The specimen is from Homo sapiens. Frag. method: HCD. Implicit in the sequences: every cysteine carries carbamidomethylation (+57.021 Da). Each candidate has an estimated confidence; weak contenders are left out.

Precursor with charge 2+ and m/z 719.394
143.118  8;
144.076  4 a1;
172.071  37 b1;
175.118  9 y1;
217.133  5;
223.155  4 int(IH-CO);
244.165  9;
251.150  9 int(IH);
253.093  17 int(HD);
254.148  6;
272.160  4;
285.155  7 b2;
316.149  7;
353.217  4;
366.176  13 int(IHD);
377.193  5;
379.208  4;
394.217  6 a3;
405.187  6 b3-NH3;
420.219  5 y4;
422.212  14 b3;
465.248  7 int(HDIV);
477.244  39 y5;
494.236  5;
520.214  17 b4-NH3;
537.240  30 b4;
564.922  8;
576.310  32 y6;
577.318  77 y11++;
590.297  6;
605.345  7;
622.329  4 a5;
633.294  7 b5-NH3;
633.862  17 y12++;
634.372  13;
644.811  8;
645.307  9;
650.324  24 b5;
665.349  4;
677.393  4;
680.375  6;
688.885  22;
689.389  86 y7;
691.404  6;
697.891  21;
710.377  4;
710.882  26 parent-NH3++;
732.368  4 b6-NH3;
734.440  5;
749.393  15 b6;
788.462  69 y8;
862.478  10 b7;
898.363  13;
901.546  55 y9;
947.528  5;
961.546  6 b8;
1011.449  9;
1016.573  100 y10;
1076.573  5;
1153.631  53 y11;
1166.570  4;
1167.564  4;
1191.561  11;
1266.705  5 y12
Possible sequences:
  [+43.0058]-QIHDIVLVGGSTR 50%
  [+43.0058]-QIHDLVLVGGSTR 50%
Precursor neutral mass: 1436.773 Da